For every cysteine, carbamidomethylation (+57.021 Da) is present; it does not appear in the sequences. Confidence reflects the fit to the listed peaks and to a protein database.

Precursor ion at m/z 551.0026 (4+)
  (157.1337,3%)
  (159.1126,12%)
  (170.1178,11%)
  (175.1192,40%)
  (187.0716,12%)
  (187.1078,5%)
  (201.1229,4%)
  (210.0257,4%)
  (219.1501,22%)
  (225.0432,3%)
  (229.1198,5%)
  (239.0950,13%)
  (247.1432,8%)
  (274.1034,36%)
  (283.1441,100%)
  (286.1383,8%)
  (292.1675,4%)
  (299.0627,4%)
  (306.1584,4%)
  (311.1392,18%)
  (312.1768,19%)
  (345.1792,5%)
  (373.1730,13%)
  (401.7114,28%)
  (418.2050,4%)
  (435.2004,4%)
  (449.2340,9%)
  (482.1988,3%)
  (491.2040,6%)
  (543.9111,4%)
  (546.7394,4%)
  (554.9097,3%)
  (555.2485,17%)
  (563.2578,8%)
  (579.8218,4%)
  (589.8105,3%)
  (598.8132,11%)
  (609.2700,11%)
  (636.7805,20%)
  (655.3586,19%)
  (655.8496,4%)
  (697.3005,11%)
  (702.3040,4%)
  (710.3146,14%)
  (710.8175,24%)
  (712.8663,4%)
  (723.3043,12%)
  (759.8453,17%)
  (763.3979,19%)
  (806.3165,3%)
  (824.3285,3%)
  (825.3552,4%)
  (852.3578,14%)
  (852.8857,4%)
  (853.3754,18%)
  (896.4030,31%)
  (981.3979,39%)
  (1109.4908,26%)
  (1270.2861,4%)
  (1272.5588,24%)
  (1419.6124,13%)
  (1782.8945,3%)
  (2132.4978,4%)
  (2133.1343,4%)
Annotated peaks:
* 175.1192 = y1+ +R
* 312.1768 = y2+ +H
* 449.2340 = y3+ +H
* 609.2700 = y4+ +C
* 723.3043 = y5+ +N
* 852.3578 = y6+ +E
* 981.3979 = y7+ +E
* 491.2040 = y7++
* 1109.4908 = y8+ +K
* 555.2485 = y8++
* 1272.5588 = y9+ +Y
* 636.7805 = y9++
* 1419.6124 = y10+ +F
* 710.3146 = y10++
* 759.8453 = y11++ +V
* 852.8857 = y13++ +GE
* 896.4030 = y14++ +S
* 311.1392 = b2+ +YF
* 482.1988 = y7-H2O++
* 283.1441 = a2+
* 546.7394 = parent-NH3++++
* 159.1126 = internal VS-CO
* 187.0716 = internal GE
* 187.1078 = internal VS
* 201.1229 = internal EV-CO
* 219.1501 = internal FV-CO
* 229.1198 = internal EV
* 247.1432 = internal FV
* 274.1034 = internal SGE
* 286.1383 = internal GEV
* 292.1675 = internal YK
* 373.1730 = internal VSGE
* 710.8175 = y10++ iso1
Peptide call: YFVSGEVFYKEENCHHR 0.99
Mods: only the fixed ones

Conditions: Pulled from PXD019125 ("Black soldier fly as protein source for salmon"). The sample originates from Salmo salar. Sample details: material: skin mucus; time: 7 weeks of feeding. The protease used was trypsin. Spectra were recorded on Q Exactive using HCD fragmentation.